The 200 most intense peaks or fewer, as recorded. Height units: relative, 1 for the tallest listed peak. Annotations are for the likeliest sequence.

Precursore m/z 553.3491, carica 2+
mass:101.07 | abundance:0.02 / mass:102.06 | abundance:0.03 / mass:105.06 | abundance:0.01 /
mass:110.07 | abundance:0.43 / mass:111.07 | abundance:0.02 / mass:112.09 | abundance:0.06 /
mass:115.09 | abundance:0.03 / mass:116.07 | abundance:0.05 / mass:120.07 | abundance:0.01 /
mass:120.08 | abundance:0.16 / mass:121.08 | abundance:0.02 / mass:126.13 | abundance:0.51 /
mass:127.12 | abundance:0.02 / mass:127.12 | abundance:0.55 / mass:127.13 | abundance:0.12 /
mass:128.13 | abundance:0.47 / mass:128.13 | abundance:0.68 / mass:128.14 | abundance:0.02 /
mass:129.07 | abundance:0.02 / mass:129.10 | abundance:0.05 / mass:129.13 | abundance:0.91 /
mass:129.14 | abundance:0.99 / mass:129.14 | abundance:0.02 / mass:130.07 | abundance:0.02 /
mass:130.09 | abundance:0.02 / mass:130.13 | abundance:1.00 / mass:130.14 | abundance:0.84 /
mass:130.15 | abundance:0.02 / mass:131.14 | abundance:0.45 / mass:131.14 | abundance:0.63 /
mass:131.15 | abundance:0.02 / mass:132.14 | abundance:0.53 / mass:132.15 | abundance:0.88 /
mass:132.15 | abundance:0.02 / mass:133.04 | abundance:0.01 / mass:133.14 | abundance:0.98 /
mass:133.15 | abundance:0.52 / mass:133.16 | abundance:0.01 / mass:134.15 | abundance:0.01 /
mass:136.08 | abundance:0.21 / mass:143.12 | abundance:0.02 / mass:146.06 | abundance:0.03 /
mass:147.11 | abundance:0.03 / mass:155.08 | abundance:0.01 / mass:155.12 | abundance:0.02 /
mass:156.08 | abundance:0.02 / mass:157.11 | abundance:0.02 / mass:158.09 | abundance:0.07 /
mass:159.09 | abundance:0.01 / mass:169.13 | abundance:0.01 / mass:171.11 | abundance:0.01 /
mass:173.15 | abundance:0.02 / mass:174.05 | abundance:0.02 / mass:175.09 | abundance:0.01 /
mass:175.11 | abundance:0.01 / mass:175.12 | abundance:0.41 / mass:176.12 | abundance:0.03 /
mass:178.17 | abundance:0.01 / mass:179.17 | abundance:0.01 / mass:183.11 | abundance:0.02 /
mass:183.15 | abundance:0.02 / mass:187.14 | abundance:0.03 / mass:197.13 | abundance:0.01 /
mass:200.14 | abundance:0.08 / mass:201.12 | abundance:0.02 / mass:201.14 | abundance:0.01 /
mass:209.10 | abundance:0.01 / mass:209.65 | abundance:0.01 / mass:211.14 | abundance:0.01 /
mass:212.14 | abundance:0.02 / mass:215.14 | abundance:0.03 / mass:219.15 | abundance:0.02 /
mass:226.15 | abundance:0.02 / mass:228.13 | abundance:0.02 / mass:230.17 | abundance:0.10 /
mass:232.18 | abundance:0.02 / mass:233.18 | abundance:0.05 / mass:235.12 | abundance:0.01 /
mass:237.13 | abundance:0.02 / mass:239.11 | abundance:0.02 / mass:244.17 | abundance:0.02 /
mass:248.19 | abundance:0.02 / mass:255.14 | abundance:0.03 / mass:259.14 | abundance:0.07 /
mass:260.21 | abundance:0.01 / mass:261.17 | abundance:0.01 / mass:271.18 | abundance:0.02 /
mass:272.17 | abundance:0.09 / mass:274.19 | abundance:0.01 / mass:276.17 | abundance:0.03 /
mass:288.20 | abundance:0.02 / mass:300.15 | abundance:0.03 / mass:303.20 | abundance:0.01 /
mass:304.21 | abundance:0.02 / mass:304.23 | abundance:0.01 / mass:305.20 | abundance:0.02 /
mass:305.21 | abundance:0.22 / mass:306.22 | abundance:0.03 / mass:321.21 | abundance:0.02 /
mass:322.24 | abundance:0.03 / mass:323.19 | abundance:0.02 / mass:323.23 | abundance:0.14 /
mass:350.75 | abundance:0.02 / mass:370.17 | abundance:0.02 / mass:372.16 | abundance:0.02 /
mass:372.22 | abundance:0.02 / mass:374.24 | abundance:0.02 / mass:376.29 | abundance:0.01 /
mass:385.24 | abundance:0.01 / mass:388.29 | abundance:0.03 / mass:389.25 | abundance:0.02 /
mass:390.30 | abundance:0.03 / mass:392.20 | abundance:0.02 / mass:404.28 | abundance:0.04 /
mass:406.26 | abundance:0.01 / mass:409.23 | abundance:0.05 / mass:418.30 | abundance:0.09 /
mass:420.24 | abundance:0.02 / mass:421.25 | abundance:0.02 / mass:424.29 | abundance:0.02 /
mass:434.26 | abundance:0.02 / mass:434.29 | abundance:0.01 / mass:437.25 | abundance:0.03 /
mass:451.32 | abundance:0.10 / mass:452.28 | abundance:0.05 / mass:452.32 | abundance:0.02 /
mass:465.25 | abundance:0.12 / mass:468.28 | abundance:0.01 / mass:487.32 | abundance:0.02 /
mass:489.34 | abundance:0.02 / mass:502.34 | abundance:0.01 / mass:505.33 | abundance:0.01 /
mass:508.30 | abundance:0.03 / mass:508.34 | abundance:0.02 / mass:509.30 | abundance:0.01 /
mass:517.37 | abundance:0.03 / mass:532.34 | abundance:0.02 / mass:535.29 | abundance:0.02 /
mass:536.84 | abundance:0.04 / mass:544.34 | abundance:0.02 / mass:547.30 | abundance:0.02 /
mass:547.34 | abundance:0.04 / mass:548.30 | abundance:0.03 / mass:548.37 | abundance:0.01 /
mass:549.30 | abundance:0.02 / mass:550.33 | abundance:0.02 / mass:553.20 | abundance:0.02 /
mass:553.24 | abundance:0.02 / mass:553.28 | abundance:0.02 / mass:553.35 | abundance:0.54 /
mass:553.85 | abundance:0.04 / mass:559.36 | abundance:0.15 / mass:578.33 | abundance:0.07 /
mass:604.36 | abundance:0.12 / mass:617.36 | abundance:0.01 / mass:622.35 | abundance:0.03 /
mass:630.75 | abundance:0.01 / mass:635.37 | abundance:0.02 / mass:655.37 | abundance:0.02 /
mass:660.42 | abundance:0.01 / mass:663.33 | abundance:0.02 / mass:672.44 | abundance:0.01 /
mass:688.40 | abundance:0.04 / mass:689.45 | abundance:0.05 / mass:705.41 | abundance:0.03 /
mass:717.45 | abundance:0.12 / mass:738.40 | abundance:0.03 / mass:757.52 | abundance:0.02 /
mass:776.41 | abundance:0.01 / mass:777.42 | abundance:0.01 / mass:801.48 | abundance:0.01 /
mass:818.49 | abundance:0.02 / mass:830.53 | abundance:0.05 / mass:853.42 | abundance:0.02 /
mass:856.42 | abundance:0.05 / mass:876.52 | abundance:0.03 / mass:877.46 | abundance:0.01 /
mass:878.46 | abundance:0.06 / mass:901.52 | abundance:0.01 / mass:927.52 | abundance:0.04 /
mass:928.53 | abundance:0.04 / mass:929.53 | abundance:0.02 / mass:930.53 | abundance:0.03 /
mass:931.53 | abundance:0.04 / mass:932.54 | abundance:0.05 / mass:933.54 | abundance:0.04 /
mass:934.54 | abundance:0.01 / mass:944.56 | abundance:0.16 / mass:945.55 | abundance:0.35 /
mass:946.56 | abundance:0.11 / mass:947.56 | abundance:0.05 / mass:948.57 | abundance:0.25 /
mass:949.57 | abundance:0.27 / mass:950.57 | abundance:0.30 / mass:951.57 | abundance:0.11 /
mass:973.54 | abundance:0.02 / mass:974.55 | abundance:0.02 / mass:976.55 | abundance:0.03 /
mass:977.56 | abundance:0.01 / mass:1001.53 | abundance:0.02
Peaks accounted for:
175.12  y1 +R
276.17  y2 +T
389.25  y3 +I
502.34  y4 +I
559.36  y5 +G
688.40  y6 +E
418.30  b1 +[TMTpro]-L
547.34  b2 +E
604.36  b3 +G
717.45  b4 +I
830.53  b5 +I
157.11  y1-H2O
158.09  y1-NH3
259.14  y2-NH3
372.22  y3-NH3
271.18  y5-H2O^2+
390.30  a1
689.45  a4
544.34  parent-H2O^2+
553.35  parent^2+
300.15  int. EGI
385.24  int. GIIT
102.06  immonium E
112.09  immonium R-NH3
305.21  cleaved tag
126.13  reporter
127.12  reporter
127.12  reporter
127.13  reporter
128.13  reporter
128.13  reporter
128.14  reporter
129.13  reporter
129.14  reporter
129.14  reporter
130.13  reporter
130.14  reporter
130.15  reporter
131.14  reporter
131.14  reporter
131.15  reporter
132.14  reporter
132.15  reporter
132.15  reporter
133.14  reporter
133.15  reporter
133.16  reporter
134.15  reporter
176.12  y1 M+1
306.22  cleaved tag M+1
553.85  parent^2+ M+1
Ranked matches:
1. [TMTpro]-LEGIITR, 0.85
2. [TMTpro]-IEGILTR, 0.10
Chemical formula: C43[13C]7H89N11[15N]2O14
Calculated monoisotopic mass: 1104.6827 Da
Intensity explained: 68%
Bonds covered: 6 of 6
Neutral mass: 1104.684 Da

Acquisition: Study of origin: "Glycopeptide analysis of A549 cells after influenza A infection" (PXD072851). Sample conditions: organism: Homo sapiens; influenza A virus; strain: A549; material: cells; fraction: F14. Digestion: trypsin. Frag. method: HCD.